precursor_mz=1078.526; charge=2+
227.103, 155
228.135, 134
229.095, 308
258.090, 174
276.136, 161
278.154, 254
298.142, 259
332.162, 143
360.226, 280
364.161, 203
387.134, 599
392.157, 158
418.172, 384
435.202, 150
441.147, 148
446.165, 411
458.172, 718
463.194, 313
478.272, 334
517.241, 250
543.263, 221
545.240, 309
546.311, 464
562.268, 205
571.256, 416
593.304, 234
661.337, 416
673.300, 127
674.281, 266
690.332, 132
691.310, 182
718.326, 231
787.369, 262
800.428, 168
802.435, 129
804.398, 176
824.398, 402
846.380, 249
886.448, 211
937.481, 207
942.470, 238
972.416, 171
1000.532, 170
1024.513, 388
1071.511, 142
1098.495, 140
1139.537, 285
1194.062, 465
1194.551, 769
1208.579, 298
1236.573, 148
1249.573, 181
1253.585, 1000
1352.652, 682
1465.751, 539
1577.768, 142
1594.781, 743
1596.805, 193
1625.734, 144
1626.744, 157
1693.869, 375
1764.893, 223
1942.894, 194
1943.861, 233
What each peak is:
* 360.226 = y3+
* 546.311 = y4+
* 661.337 = y5+
* 824.398 = y6+
* 937.481 = y7+
* 1024.513 = y8+
* 1139.537 = y9+
* 1253.585 = y10+
* 1352.652 = y11+
* 1465.751 = y12+
* 1594.781 = y13+
* 1693.869 = y14+
* 1764.893 = y15+
* 229.095 = b3+
* 392.157 = b4+
* 463.194 = b5+
* 562.268 = b6+
* 691.310 = b7+
* 804.398 = b8+
* 1236.573 = y10-NH3+
* 1577.768 = y13-NH3+
* 446.165 = b5-NH3+
* 545.240 = b6-NH3+
* 673.300 = b7-H2O+
* 674.281 = b7-NH3+
* 787.369 = b8-NH3+
* 886.448 = b9-NH3+
* 364.161 = a4+
* 435.202 = a5+
Rank 1: GGNYAVELVNDSLYDWNVK (prob. 0.99)
Mods: none
Molecular formula: C97H142N24O32
Calculated mass: 2155.0222 Da
Matched intensity: 52%
Bond coverage: 14 of 18
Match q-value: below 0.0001
Observed mass: 2155.037 Da
Order not shown by the fragments: G1-N3, N17-K19

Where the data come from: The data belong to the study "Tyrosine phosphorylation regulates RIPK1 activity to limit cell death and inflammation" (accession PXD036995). Species of origin: Homo sapiens. Protease: trypsin. Spectra were acquired by HCD fragmentation; the instrument was Orbitrap Fusion.